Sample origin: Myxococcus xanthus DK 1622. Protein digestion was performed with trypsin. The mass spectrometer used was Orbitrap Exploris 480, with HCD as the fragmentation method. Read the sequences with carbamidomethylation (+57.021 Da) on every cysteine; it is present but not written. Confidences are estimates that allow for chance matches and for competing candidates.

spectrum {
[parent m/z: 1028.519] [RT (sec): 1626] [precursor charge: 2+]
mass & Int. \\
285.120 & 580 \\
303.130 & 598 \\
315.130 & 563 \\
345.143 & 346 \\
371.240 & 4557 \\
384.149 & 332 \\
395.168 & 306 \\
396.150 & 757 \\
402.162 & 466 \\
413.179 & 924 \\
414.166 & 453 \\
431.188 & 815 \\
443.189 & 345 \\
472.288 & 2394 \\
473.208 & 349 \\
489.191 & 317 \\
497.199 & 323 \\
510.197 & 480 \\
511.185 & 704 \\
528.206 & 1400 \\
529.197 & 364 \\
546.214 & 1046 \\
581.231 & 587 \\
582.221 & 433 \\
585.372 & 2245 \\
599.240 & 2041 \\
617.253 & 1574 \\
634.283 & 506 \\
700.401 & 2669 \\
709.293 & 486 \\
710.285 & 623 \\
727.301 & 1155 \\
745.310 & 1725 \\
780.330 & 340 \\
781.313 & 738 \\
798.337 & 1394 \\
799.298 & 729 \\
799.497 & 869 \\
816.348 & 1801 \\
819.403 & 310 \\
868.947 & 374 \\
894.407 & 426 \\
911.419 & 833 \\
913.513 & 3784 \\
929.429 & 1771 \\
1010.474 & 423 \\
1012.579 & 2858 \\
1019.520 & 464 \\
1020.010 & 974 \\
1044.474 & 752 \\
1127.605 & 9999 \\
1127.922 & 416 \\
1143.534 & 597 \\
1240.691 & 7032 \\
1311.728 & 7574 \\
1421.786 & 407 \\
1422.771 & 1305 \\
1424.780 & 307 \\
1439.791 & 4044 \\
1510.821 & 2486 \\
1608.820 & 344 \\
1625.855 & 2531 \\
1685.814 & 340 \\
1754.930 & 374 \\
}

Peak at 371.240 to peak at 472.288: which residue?
Gap of 101.048 observed, consistent with residue mass 101.048 for threonine (T).

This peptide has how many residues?
The peptide is 20 residues long.

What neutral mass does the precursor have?
Using (m/z − 1.00728) × 2, the mass is 2055.023 Da.

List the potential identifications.
GSGTQDAQAIDVNVDLTPVR
Certainty: near certain

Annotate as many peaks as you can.
285.120 b4-18
303.130 b4
315.130 internal-QDA
345.143 internal-TQD
371.240 y3
402.162 internal-GTQD
413.179 b5-18
414.166 b5-17
431.188 b5
443.189 internal-QDAQ
472.288 y4
528.206 b6-18
546.214 b6
585.372 y5
599.240 b7-18
617.253 b7
700.401 y6
727.301 b8-18
745.310 b8
798.337 b9-18
816.348 b9
868.947 y16-17^2
911.419 b10-18
913.513 y8
929.429 b10
1012.579 y9
1019.520 precursor-18^2
1020.010 precursor-17^2
1127.605 y10
1143.534 b12
1240.691 y11
1311.728 y12
1421.786 y13-18
1422.771 y13-17
1439.791 y13
1510.821 y14
1608.820 y15-17
1625.855 y15
1685.814 b17

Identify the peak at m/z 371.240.
At m/z 371.240: y3, corresponding to the last 3 residues (PVR), charge 1+.

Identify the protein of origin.
AsmA family protein (MXAN_0182, Q1DFV8), residues 400 to 419.

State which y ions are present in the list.
y3, y4, y5, y6, y8, y9, y10, y11, y12, y13, y14 and y15.